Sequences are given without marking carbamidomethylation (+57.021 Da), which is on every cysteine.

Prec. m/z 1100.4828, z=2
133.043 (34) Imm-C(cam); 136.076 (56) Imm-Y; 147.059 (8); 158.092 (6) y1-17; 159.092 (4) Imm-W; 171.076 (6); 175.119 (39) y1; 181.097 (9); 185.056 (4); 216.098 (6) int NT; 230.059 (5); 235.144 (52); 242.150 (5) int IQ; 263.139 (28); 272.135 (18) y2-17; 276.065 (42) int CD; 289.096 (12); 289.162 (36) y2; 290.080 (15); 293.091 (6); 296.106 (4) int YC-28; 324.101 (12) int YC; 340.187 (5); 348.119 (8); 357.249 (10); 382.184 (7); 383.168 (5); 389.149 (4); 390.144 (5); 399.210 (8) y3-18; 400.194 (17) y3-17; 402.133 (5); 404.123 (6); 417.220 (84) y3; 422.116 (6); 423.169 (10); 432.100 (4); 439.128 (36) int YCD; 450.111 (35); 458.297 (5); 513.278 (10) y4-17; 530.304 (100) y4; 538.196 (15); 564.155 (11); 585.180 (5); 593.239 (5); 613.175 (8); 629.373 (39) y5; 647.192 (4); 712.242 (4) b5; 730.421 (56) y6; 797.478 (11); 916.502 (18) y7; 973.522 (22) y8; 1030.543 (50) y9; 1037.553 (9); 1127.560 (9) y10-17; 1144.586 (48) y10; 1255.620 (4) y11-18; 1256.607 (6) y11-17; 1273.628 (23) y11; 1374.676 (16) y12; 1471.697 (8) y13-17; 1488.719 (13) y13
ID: [+43.0058]-VYCDMNTENGGWTVIQNR (secure, 99%)
Modified residues: carbamylation on the N-terminus
Elemental formula: C91H138N28O32S2
Calculated mass: 2198.9473 Da
Matched intensity: 72%
Protein's organism: Homo sapiens
Measured neutral mass: 2198.951 Da
Residues whose order the peaks leave open: V1-M5

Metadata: Material from Homo sapiens was analysed. Conditions of this sample: clinical group: histologically normal; time: adult; material: platelets; extract: SDS-PAGE gel protein fractionation; method: gel fractionation, LTQ Orbitrap Velos; fraction: 28. Digestion of the proteins employed trypsin. Method used for fragmentation: HCD.